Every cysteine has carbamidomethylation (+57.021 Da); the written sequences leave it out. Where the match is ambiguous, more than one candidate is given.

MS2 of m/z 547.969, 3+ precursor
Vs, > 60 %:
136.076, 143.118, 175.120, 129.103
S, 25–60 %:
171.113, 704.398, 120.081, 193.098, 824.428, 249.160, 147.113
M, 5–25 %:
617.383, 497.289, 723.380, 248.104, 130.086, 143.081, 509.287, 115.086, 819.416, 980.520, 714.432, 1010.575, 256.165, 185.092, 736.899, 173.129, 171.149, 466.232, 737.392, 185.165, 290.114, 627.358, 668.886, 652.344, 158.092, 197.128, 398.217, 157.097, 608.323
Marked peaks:
120.08,imm. F
143.12,a2
158.09,y1-NH3
171.11,b2
175.12,y1
497.29,y10-NH3++
617.38,y5
627.36,y12++
714.43,y6
1010.58,y10
Best candidate: AVAM[+15.9949]SRPAGAPPVFVR (fairly confident)
Matched intensity: 35%; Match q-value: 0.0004; Organism: Nitrospira moscoviensis; Observed mass: 1640.885 Da; Residues whose order the peaks leave open: A1-V2, A3-M4, S5-R6, P7-A10, P12-V15

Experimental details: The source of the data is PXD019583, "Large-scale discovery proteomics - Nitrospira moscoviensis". Organism of origin: Nitrospira moscoviensis. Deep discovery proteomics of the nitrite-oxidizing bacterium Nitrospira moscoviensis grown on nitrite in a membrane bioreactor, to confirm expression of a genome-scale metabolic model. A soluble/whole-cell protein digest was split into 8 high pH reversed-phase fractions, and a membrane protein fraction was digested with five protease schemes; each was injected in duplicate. The sample: strain: M-1; genome: NZ_CP011801.1; material: cells; medium: NOB mineral salts medium with nitrite; setting: membrane bioreactor, steady state; extract: membrane protein fraction (DDM solubilised). Proteins were subjected to digestion with trypsin. Which instrument? Q Exactive.